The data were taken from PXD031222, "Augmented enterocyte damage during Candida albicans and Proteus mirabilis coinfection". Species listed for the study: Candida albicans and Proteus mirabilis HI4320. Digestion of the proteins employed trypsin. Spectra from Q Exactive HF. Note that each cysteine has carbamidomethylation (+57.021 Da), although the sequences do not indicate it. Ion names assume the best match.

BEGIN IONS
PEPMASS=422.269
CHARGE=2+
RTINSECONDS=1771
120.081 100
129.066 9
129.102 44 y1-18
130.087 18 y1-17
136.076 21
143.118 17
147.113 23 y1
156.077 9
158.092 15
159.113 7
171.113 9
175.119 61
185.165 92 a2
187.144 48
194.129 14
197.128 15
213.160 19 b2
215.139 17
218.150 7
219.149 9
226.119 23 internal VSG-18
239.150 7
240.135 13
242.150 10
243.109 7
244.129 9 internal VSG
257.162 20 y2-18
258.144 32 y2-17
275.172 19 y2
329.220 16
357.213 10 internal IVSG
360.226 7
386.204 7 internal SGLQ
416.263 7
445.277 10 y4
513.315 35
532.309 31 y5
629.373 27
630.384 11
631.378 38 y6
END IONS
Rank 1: VIVSGLQK
Est. probability: 99%
Modified residues: none; Monoisotopic mass: 842.5226 Da; Bonds covered: 5 of 7; Source protein: Multidrug efflux protein (acrA, B4EU70); Position in protein: 359-366; Species: Proteus mirabilis; Neutral mass: 842.523 Da; Order not fixed by the main ion series: V1-I2, G5-L6